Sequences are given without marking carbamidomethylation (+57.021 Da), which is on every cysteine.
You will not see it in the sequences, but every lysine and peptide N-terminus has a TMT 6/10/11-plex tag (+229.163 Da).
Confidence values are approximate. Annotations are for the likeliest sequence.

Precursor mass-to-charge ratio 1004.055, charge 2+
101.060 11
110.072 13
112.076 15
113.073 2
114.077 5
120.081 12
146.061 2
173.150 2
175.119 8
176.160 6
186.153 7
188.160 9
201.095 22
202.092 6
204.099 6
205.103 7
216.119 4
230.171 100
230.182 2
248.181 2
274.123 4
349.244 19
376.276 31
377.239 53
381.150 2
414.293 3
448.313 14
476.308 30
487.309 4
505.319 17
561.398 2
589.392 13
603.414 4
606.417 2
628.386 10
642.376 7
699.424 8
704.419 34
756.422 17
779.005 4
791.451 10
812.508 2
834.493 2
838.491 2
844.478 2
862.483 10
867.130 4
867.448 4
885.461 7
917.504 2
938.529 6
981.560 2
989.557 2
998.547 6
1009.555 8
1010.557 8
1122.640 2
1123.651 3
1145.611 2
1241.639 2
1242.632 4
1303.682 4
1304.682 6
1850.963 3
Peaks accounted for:
230.171	whole tag
377.239	b1+
704.419	b4+
376.276	y1+
476.308	b2+
349.244	a1+
756.422	y5+
505.319	y2+
448.313	a2+
589.392	b3+
110.072	Imm-H
120.081	Imm-F
862.483	b6+
791.451	b5+
1010.557	b7+ M+1
1009.555	b7+
642.376	y3+
885.461	y6+
998.547	y7+
1304.682	y10+ M+1
1303.682	y10+
867.448	y6-H2O+
487.309	y2-H2O+
1122.640	b8+
981.560	a7+
834.493	a6+
561.398	a3+
1145.611	y8+
381.150	int. EGGH
844.478	b6-H2O+
Candidate peptides:
1. FVLDSAFLEGGHEK, probability 0.99
PTMs: only the fixed ones | Chemical formula: C87[13C]8H145N19[15N]2O26 | Monoisotopic mass: 2006.0879 Da | Matched intensity: 71% | Cleavages seen: 12 of 13 | Taxon: Mus musculus | Neutral mass: 2006.095 Da

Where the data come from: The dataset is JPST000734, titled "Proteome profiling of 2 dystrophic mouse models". The sample is from Mus musculus. Sample details: strain: C57BL/6 background; material: tibialis anterior muscle; health: mixed: healthy and Duchenne muscular dystrophy models; time: 16 weeks of age; multiplexed genotypes: wild type, mdx, mdx52 (3 mice each); fraction: IEF fraction 59. Protease: trypsin. Mass spectrometer Q Exactive, fragmentation HCD.